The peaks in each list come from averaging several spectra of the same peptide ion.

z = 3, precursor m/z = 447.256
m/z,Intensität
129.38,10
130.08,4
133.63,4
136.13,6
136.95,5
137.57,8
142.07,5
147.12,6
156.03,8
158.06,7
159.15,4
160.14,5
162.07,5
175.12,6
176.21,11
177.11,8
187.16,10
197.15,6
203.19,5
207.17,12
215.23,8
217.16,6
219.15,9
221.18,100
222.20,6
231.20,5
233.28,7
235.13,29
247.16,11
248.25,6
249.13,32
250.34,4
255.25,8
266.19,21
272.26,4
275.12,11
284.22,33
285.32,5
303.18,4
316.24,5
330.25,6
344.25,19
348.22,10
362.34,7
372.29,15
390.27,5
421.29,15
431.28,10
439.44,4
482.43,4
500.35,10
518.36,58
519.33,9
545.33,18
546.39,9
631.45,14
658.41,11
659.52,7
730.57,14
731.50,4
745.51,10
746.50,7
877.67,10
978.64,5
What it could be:
- TFLTFVIPHHK - confident, 99%
Modifications: none | Calculated mass: 1338.7448 Da | Residues whose order the peaks leave open: T1-F2
Matched peaks: {"a2+": 221.18, "y4+": 518.36, "y2+": 284.22, "b2+": 249.13, "y2-H2O+": 266.19, "b3-H2O+": 344.25, "y3+": 421.29, "y5+": 631.45, "y6+": 730.57, "y7+": 877.67, "y4-H2O+": 500.35, "y4+ M+1": 519.33, "b3+": 362.34, "y1+": 147.12, "b2-H2O+": 231.20, "y5++": 316.24, "y8+": 978.64, "y6+ M+1": 731.50, "y7++": 439.44}

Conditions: Derived from Zea mays. The fragments were produced by HCD. Expect fragment mass errors of up to 0.5 m/z.